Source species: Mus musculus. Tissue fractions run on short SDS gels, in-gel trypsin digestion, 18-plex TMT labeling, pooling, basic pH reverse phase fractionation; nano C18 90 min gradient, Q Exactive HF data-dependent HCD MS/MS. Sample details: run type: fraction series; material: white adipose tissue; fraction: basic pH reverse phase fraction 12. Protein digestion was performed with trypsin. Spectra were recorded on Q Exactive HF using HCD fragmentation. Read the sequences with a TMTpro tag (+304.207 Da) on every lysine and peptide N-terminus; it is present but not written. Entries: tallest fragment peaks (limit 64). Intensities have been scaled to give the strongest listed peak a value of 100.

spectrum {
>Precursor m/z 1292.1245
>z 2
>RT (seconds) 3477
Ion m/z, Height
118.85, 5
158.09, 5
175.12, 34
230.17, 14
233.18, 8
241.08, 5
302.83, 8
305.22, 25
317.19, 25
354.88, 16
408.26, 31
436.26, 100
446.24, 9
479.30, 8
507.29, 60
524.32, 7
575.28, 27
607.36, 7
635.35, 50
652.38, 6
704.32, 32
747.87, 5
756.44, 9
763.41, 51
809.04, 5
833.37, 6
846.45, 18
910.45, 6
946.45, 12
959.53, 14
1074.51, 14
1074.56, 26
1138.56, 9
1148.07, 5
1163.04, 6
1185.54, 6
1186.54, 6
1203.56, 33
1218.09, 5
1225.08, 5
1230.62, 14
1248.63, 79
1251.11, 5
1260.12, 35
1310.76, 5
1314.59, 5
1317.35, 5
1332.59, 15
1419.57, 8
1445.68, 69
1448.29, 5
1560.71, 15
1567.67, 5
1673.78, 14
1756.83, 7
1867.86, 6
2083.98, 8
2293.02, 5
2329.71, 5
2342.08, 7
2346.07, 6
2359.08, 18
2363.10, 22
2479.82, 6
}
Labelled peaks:
175.12  y1 +R
317.19  y3 +AA
446.24  y4 +E
575.28  y5 +E
704.32  y6 +E
833.37  y7 +E
946.45  y8 +L
1074.51  y9 +Q
1203.56  y10 +E
1332.59  y11 +E
1445.68  y12 +L
1560.71  y13 +D
1673.78  y14 +L
436.26  b1 +M
507.29  b2 +A
635.35  b3 +Q
763.41  b4 +Q
910.45  b5 +M(+15.99)
1138.56  b7 +LD
158.09  y1-NH3
1185.54  y10-H2O
1186.54  y10-NH3
1314.59  y11-H2O
1756.83  y15-CH4SO
2083.98  y18-CH4SO
846.45  b5-CH4SO
959.53  b6-CH4SO
1074.56  b7-CH4SO
408.26  a1
479.30  a2
607.36  a3
1260.12  precursor-CH4SO++
305.22  tag ion
Candidate: MAQQM(+15.99)LDLEEQLEEEEAAR
How sure: 99%
Close rivals: n/a
Modified residues: oxidation on M5; Molecular formula: C100[13C]7H176N26[15N]2O41S2; Precursor error: +7.0 ppm; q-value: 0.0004; Protein's organism: Mus musculus; Neutral mass: 2582.234 Da; Residues the ladder does not order: none